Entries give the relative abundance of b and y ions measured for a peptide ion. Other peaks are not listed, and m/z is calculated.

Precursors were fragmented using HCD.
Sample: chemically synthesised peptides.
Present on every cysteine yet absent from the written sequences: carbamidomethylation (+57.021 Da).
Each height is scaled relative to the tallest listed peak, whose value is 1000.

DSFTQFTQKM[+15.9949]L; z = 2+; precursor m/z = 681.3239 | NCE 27
(132.102,53) y1
(203.066,256) b2
(279.137,552) y2
(350.135,295) b3
(407.232,715) y3
(451.182,573) b4
(456.236,41) y7(2+)
(506.760,92) y8(2+)
(535.291,285) y4
(542.259,206) b9(2+)
(579.241,223) b5
(580.294,100) y9(2+)
(615.777,157) b10(2+)
(636.339,751) y5
(726.309,301) b6
(783.407,1000) y6
(827.357,133) b7
(911.466,389) y7
(955.416,151) b8
(1012.513,546) y8
(1083.510,132) b9
(1159.582,64) y9
(1230.546,74) b10

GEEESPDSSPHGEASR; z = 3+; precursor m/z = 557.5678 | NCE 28
(175.119,15) y1
(187.071,346) b2
(316.114,123) b3
(328.659,19) y6(2+)
(333.188,31) y3
(377.186,58) y7(2+)
(420.702,51) y8(2+)
(445.157,45) b4
(464.218,104) y9(2+)
(519.252,62) y5
(521.731,63) y10(2+)
(532.189,27) b5
(570.257,1000) y11(2+)
(613.773,690) y12(2+)
(678.295,282) y13(2+)
(742.816,315) y14(2+)
(753.364,115) y7
(840.396,31) y8
(927.428,20) y9

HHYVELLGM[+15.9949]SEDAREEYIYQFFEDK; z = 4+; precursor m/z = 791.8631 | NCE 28
(147.113,289) y1
(262.140,194) y2
(275.125,158) b2
(333.653,256) b5(2+)
(390.195,414) b6(2+)
(391.182,162) y3
(446.737,180) b7(2+)
(475.248,315) b8(2+)
(488.724,157) y7(2+)
(537.257,185) b4
(538.251,252) y4
(666.299,554) b5
(685.319,309) y5
(779.383,1000) b6
(813.378,226) y6
(892.468,376) b7
(926.923,218) y14(2+)
(949.489,331) b8
(956.928,284) b16(2+)
(976.441,448) y7
(991.444,224) y15(2+)
(1034.960,370) y16(2+)
(1038.460,451) b17(2+)
(1095.002,186) b18(2+)
(1096.524,188) b9
(1136.989,615) y18(2+)

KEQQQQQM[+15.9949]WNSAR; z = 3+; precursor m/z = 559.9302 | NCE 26
(175.119,58) y1
(246.156,65) y2
(257.635,15) b4(2+)
(258.145,39) b2
(317.159,61) y5(2+)
(321.664,130) b5(2+)
(333.188,248) y3
(385.693,203) b6(2+)
(386.203,194) b3
(390.677,142) y6(2+)
(447.231,563) y4
(449.723,259) b7(2+)
(454.706,101) y7(2+)
(514.262,166) b4
(518.735,77) y8(2+)
(523.240,247) b8(2+)
(582.764,16) y9(2+)
(616.280,94) b9(2+)
(633.310,1000) y5
(642.321,209) b5
(646.794,51) y10(2+)
(710.823,9) y11(2+)
(770.379,166) b6
(780.346,558) y6
(898.438,133) b7
(908.404,239) y7
(1036.463,34) y8
(1045.473,88) b8

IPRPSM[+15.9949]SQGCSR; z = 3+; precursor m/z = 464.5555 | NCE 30
(175.119,29) y1
(211.144,6) b2
(240.105,6) y4(2+)
(262.151,15) y2
(349.686,16) b6(2+)
(367.245,14) b3
(393.202,14) b7(2+)
(422.182,24) y3
(457.232,6) b8(2+)
(479.203,283) y4
(513.211,22) y9(2+)
(551.330,19) b5
(591.261,86) y10(2+)
(607.262,51) y5
(639.788,1000) y11(2+)
(694.294,89) y6
(698.365,29) b6
(785.397,15) b7
(1025.414,22) y9

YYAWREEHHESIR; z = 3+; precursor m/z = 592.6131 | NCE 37
(175.119,383) y1
(288.203,32) y2
(321.172,378) y5(2+)
(327.134,114) b2
(375.235,271) y3
(389.701,86) y6(2+)
(398.171,40) b3
(504.278,437) y4
(596.794,73) y9(2+)
(641.337,372) y5
(689.834,213) y10(2+)
(725.353,1000) y11(2+)
(740.352,65) b5
(778.395,127) y6
(806.884,623) y12(2+)
(907.438,59) y7
(998.437,175) b7
(1036.481,62) y8
(1135.496,162) b8

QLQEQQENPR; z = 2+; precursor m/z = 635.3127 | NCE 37
(175.119,200) y1
(242.150,302) b2
(272.172,994) y2
(370.208,121) b3
(386.215,533) y3
(499.251,37) b4
(515.257,484) y4
(627.310,54) b5
(643.316,705) y5
(771.374,728) y6
(884.411,33) b7
(900.417,964) y7
(1028.476,1000) y8
(1095.506,8) b9
(1141.560,89) y9

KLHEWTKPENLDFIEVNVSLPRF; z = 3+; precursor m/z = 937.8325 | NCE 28
(166.086,118) y1
(242.186,86) b2
(379.245,207) b3
(419.240,405) y3
(508.288,202) b4
(532.324,188) y4
(575.306,73) b9(2+)
(619.356,607) y5
(632.328,62) b10(2+)
(688.870,229) b11(2+)
(694.367,103) b5
(718.425,254) y6
(746.383,675) b12(2+)
(795.415,147) b6
(819.917,599) b13(2+)
(831.946,52) y14(2+)
(832.468,829) y7
(876.459,503) b14(2+)
(923.510,280) b7
(931.536,645) y8
(940.981,558) b15(2+)
(944.994,106) y16(2+)
(990.515,262) b16(2+)
(1047.536,193) b17(2+)
(1060.579,1000) y9
(1097.071,81) b18(2+)
(1152.605,119) y19(2+)
(1173.663,292) y10
(1285.656,81) y21(2+)
(1320.731,208) y11
(1435.758,93) y12

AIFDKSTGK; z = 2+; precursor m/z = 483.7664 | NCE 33
(147.113,74) y1
(185.128,210) b2
(204.134,67) y2
(260.658,9) y5(2+)
(305.182,122) y3
(318.172,18) y6(2+)
(332.197,7) b3
(391.706,365) y7(2+)
(392.214,386) y4
(447.224,10) b4
(448.248,113) y8(2+)
(520.309,292) y5
(635.336,370) y6
(662.351,10) b6
(782.404,1000) y7
(895.488,24) y8

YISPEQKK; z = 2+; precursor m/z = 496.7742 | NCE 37
(147.113,621) y1
(275.208,266) y2
(277.155,235) b2
(315.184,185) y5(2+)
(358.701,119) y6(2+)
(364.187,52) b3
(403.266,158) y3
(532.309,103) y4
(629.362,453) y5
(716.394,1000) y6
(829.478,93) y7

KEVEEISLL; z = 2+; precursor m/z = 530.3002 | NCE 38
(132.102,1000) y1
(245.186,406) y2
(258.145,180) b2
(308.153,21) b5(2+)
(332.218,21) y3
(357.213,239) b3
(408.211,73) b7(2+)
(486.256,246) b4
(615.298,940) b5
(728.383,349) b6
(815.415,416) b7
(928.499,61) b8